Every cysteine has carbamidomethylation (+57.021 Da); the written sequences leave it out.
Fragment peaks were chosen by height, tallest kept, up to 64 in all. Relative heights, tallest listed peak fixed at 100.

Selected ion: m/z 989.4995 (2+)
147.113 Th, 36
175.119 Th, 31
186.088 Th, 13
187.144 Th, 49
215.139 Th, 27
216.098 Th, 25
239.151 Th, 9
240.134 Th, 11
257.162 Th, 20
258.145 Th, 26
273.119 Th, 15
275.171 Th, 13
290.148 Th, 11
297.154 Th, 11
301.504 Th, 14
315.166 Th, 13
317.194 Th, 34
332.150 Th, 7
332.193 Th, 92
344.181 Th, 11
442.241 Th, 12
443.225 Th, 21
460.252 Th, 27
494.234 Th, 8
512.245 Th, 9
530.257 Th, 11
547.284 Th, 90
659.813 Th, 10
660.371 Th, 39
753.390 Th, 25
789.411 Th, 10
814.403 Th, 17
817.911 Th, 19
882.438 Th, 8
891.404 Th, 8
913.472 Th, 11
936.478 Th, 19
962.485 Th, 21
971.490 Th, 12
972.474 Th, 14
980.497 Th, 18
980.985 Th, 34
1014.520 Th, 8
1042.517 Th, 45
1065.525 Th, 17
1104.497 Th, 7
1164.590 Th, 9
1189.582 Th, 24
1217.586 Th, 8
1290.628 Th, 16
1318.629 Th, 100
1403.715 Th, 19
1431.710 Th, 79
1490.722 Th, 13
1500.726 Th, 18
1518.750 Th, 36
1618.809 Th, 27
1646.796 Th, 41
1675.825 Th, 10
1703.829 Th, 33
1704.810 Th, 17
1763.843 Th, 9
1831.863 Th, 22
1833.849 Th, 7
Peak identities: 147.11 = y1; 275.17 = y2; 332.19 = y3; 460.25 = y4; 547.28 = y5; 660.37 = y6; 789.41 = y7; 936.48 = y8; 1065.53 = y9; 1164.59 = y10; 753.39 = y13++; 817.91 = y14++; 1763.84 = y15; 882.44 = y15++; 215.14 = b2; 344.18 = b3; 814.40 = b7; 913.47 = b8; 1042.52 = b9; 1189.58 = b10; 1318.63 = b11; 659.81 = b11++; 1431.71 = b12; 1518.75 = b13; 1646.80 = b14; 1703.83 = b15; 1831.86 = b16; 257.16 = y2-H2O; 258.15 = y2-NH3; 315.17 = y3-NH3; 442.24 = y4-H2O; 443.23 = y4-NH3; 530.26 = y5-NH3; 1500.73 = b13-H2O; 187.14 = a2; 1014.52 = a9; 1290.63 = a11; 1403.72 = a12; 1618.81 = a14; 1675.83 = a15; 980.50 = p-H2O++; 980.99 = p-NH3++; 186.09 = GQ internal; 216.10 = SQ internal; 273.12 = SQG internal
What it could be:
- TLEEGQRVEFEISQGQK (secure)
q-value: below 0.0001 | From protein: Cold-shock protein (OGH68_16420, A0ABY6I7D8) | Residues: 40-56 | Neutral mass: 1976.984 Da | Residues whose order the peaks leave open: T1-L2, G5-R7

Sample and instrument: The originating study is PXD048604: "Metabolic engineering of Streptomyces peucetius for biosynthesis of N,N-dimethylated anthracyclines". This one is from Streptomyces peucetius subsp. caesius. Digestion protease: trypsin. Mass spectrometer: Q Exactive HF. Fragmentation method: HCD.